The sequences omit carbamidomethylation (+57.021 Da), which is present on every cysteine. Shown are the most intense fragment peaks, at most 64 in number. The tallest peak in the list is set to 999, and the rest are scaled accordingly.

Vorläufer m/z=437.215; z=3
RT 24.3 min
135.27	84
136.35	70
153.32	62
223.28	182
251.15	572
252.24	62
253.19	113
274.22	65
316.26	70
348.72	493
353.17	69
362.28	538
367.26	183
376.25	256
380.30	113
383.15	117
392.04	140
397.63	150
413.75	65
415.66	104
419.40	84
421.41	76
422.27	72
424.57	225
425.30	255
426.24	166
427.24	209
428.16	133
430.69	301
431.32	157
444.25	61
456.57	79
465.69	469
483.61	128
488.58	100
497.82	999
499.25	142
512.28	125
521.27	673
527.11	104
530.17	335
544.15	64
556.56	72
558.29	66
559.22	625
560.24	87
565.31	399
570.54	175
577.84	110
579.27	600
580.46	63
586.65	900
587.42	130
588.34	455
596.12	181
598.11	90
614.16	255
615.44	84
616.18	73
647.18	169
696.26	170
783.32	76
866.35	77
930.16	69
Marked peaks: 153.32 [y1+] | 251.15 [b2+] | 316.26 [y2+] | 348.72 [y5++] | 367.26 [b6-H2O++] | 376.25 [b6++] | 380.30 [b3+] | 392.04 [y6++] | 427.24 [y3-NH3+] | 431.32 [precursor-H2O+++] | 444.25 [y3+] | 465.69 [y7++] | 497.82 [b8++] | 499.25 [a4+] | 527.11 [b4+] | 530.17 [y8++] | 559.22 [y4+] | 560.24 [y4+ isotope] | 577.84 [y9-H2O++] | 579.27 [b9++] | 586.65 [y9++] | 614.16 [b5+] | 696.26 [y5+] | 783.32 [y6+] | 866.35 [b7+]
Potential peptides:
1) HLEFSHDQYK(+6) | confident, 99%
Formula: C53[13C]6H82N16O18
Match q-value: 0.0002
Species: Mus musculus

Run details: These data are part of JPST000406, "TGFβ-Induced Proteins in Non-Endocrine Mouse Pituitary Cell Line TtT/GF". Organism of origin: Mus musculus. The sample: strain: TtT/GF; material: cultured cells; silac mix: vehicle (light) and TGFβ (heavy); fraction: fraction 11. Digestion: trypsin. The instrument used was LTQ Orbitrap. Fragment masses are of low resolution, good to about 0.5 m/z.